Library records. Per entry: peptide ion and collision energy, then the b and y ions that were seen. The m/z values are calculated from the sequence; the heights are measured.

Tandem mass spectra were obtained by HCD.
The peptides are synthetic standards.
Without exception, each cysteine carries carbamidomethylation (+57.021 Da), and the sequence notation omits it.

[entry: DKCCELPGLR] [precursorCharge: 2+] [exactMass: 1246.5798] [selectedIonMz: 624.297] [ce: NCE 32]
#m/z (Th)	intensity	label
175.1190	0.23	y1+
244.1292	0.25	b2+
288.2030	0.03	y2+
345.2245	0.07	y3+
404.1598	0.26	b3+
422.7209	0.01	y7++
442.2773	0.90	y4+
502.7362	0.14	y8++
555.3613	0.33	y5+
564.1905	0.05	b4+
566.7837	0.29	y9++
684.4039	0.31	y6+
693.2331	0.05	b5+
806.3171	0.09	b6+
844.4346	0.73	y7+
960.3914	0.01	b8+
1004.4652	1.00	y8+
1073.4755	0.01	b9+

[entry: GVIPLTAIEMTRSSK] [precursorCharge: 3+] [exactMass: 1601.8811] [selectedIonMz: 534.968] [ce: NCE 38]
#m/z (Th)	intensity	label
147.1128	0.26	y1+
157.0972	0.30	b2+
234.1448	0.05	y2+
270.1812	0.10	b3+
321.1768	0.06	y3+
419.7080	0.06	y7++
476.2500	0.21	y8++
477.2780	0.08	y4+
511.7686	0.14	y9++
562.2924	0.31	y10++
578.3256	0.26	y5+
618.8345	0.15	y11++
667.3608	0.23	y12++
709.3661	0.51	y6+
838.4088	1.00	y7+
951.4928	0.68	y8+
1022.5299	0.55	y9+
1123.5776	0.94	y10+
1236.6616	0.23	y11+
1333.7144	0.02	y12+

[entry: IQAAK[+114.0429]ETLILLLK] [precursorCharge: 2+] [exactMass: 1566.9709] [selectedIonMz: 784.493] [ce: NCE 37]
#m/z (Th)	intensity	label
147.1128	0.46	y1+
242.1499	1.00	b2+
260.1969	0.46	y2+
313.1870	0.57	b3+
373.2809	0.31	y3+
384.2242	0.08	b4+
485.2718	0.08	b8++
486.3650	0.42	y4+
592.8843	0.08	y9++
599.4490	0.20	y5+
712.5331	0.09	y6+
813.5808	0.30	y7+
942.6234	0.50	y8+
969.5364	0.17	b8+
1082.6205	0.17	b9+
1184.7612	0.12	y9+
1255.7983	0.23	y10+
1326.8356	0.25	y11+